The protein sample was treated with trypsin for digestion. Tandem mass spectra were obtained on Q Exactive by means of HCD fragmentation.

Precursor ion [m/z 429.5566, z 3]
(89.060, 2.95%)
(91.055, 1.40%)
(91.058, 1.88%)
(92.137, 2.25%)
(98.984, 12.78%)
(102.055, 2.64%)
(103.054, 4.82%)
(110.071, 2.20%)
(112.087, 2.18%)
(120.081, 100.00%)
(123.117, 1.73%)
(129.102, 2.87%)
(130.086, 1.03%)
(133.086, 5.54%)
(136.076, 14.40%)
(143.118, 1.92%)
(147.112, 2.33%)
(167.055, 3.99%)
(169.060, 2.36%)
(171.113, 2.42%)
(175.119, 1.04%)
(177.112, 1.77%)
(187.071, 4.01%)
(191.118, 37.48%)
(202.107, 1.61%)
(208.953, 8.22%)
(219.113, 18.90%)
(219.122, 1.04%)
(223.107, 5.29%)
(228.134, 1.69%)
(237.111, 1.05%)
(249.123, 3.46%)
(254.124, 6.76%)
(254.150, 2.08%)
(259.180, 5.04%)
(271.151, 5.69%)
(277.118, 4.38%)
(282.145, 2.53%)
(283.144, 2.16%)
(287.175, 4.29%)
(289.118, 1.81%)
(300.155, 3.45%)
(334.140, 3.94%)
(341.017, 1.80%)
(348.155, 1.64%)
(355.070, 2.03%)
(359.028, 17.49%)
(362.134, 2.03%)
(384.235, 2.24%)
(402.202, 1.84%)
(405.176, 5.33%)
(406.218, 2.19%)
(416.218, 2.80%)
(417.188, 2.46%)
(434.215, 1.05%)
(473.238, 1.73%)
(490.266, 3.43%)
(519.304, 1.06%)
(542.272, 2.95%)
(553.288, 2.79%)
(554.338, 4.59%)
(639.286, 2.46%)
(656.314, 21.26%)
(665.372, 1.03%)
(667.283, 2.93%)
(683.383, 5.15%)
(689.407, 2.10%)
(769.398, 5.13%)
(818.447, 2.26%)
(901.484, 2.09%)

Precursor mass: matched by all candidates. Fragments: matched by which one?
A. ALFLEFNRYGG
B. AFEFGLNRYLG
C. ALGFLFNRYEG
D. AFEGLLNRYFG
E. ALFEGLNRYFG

Option D: AFEGLLNRYFG. Count the b and y ions that match: 0 for A, 2 for B, 0 for C, 8 for D and 5 for E.

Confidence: 0.99
Fragment annotation: y2 at 223.107, y4 at 542.272, y5 at 656.314, y6 at 769.398, b2 at 219.113, b3 at 348.155, b4 at 405.176, b8 at 901.484, y5-NH3 at 639.286, a2 at 191.118, internal GL-CO at 143.118, internal EG-H2O at 169.060, internal GL at 171.113, internal EG at 187.071, internal LN at 228.134, internal FE-CO at 249.123, internal NR at 271.151, internal FE at 277.118, internal EGL-H2O at 282.145, internal EGL at 300.155, internal FEG at 334.140, internal LNR at 384.235, internal NRY at 434.215, Imm-E at 102.055, Imm-R-NH3 at 112.087, Imm-F at 120.081, Imm-Y at 136.076